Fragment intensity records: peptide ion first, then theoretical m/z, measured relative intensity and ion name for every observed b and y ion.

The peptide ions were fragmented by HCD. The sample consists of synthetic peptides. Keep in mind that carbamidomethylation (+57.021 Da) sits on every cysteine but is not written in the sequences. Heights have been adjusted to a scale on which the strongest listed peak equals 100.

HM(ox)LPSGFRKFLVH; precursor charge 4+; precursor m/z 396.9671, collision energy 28
143.054 1 <b2²⁺>
156.077 100 <y1>
248.123 2 <b4²⁺>
255.145 13 <y2>
258.152 2 <y4²⁺>
285.102 56 <b2>
291.639 2 <b5²⁺>
335.199 8 <y8³⁺>
368.229 5 <y3>
396.561 19 <y10³⁺>
398.186 82 <b3>
400.250 2 <y6²⁺>
473.785 9 <y7²⁺>
502.295 48 <y8²⁺>
515.298 2 <y4>
535.782 2 <b9²⁺>
545.811 65 <y9²⁺>
594.338 16 <y10²⁺>
643.393 1 <y5>

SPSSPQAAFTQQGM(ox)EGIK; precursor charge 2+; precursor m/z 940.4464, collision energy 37
147.113 27 <y1>
185.092 100 <b2>
260.197 9 <y2>
272.124 42 <b3>
317.218 35 <y3>
359.156 24 <b4>
446.261 29 <y4>
584.267 11 <b6>
593.296 9 <y5>
650.318 39 <y6>
655.305 7 <b7>
726.342 8 <b8>
761.372 19 <y14²⁺>
778.376 15 <y7>
873.410 6 <b9>
906.435 9 <y8>
1007.483 26 <y9>
1154.551 24 <y10>
1225.588 27 <y11>
1296.625 20 <y12>
1521.737 15 <y14>

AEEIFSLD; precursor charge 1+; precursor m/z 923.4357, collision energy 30
201.087 52 <b2>
247.129 15 <y2>
330.130 100 <b3>
334.161 3 <y3>
443.214 24 <b4>
481.229 8 <y4>
590.282 4 <b5>
677.314 5 <b6>

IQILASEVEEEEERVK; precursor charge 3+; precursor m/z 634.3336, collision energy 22
242.150 44 <b2>
355.234 10 <b3>
468.318 2 <b4>
681.823 6 <y11²⁺>
717.341 15 <y12²⁺>
773.883 35 <y13²⁺>
830.425 100 <y14²⁺>
894.455 10 <y15²⁺>

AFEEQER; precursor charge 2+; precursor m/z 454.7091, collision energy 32
175.119 23 <y1>
219.113 20 <b2>
304.162 6 <y2>
419.190 3 <y6²⁺>
432.220 18 <y3>
561.263 44 <y4>
690.305 100 <y5>
837.374 7 <y6>

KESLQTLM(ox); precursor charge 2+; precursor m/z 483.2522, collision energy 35
166.053 100 <y1>
258.145 4 <b2>
279.137 14 <y2>
293.663 2 <b5²⁺>
344.187 2 <b6²⁺>
345.177 2 <b3>
380.185 3 <y3>
458.261 4 <b4>
586.320 5 <b5>
687.367 6 <b6>
800.451 5 <b7>